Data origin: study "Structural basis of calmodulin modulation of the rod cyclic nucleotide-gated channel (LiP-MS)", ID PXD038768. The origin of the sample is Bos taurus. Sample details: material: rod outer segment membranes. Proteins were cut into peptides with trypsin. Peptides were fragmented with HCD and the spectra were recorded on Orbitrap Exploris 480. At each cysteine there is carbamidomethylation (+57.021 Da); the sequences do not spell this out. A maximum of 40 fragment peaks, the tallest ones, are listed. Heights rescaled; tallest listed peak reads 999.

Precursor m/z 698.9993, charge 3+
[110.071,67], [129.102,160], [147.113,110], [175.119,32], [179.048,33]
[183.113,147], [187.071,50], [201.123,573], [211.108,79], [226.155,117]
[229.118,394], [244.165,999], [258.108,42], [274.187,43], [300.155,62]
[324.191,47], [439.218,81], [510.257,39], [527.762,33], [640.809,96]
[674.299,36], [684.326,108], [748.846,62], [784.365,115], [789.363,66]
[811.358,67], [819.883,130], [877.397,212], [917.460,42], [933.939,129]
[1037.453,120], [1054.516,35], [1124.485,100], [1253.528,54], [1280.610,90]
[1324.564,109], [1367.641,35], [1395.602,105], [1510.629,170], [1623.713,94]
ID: EVIDAAESPEHKATEEDPK (high, 99%)
PTMs: none | Precursor mass error: +0.4 ppm | Bonds covered: 12 of 18 | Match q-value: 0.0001
Fragment assignments: Imm-H (110.071), y1-H2O (129.102), y1 (147.113), int. DA (187.071), a2 (201.123), b2-H2O (211.108), y2-H2O (226.155), b2 (229.118), y2 (244.165), int. DAA (258.108), int. IDA (300.155), b3-H2O (324.191), b4-H2O (439.218), b5-H2O (510.257), y9²⁺ (527.762), y11²⁺ (640.809), y12²⁺ (684.326), y13²⁺ (748.846), y14²⁺ (784.365), y7 (789.363), y15²⁺ (819.883), y16²⁺ (877.397), y8 (917.460), y17²⁺ (933.939), y9 (1054.516), y11 (1280.610), y12 (1367.641)